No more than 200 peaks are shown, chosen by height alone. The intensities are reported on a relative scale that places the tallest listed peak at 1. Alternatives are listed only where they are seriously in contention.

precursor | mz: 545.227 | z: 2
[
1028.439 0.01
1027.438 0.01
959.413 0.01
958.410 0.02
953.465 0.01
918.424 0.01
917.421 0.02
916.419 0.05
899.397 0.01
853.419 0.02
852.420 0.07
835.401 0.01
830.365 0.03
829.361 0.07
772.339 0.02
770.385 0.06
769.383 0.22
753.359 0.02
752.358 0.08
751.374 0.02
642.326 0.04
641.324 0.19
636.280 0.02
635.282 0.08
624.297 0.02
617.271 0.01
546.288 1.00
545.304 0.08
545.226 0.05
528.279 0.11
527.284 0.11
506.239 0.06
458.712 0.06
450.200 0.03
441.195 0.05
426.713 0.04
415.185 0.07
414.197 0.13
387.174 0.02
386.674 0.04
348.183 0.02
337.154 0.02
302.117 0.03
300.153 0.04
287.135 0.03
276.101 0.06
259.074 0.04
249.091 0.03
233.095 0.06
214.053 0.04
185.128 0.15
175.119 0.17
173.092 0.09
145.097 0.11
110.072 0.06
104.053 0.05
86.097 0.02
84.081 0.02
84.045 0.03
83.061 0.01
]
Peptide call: MEGHEAMER
Probability correct: 0.99
Mods: none; Formula: C42H68N14O16S2; Cleavages seen: 6 of 8; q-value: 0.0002; From protein: Transcriptional repressor p66-beta (Gatad2b, Q8VHR5); Location: 34-42; Taxon: Mus musculus; Precursor neutral mass: 1088.439 Da
Interpreted peaks:
84.045 Imm-E-H2O
104.053 Imm-M
110.072 Imm-H
175.119 y1
233.095 a2
287.135 y2-NH3
386.674 y6^2
387.174 y6^2 13C
415.185 y7^2
506.239 y4
545.226 p^2
617.271 y5-H2O
635.282 y5
636.280 y5 13C
772.339 y6
829.361 y7
830.365 y7 13C
958.410 y8
959.413 y8 13C

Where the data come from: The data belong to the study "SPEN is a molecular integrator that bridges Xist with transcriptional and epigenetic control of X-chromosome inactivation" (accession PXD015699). Sample from Mus musculus. The sample: material: nuclear extract; extract: GFP-trap immunoprecipitate. The digest was prepared with trypsin. Which instrument and fragmentation? Q Exactive HF-X and HCD.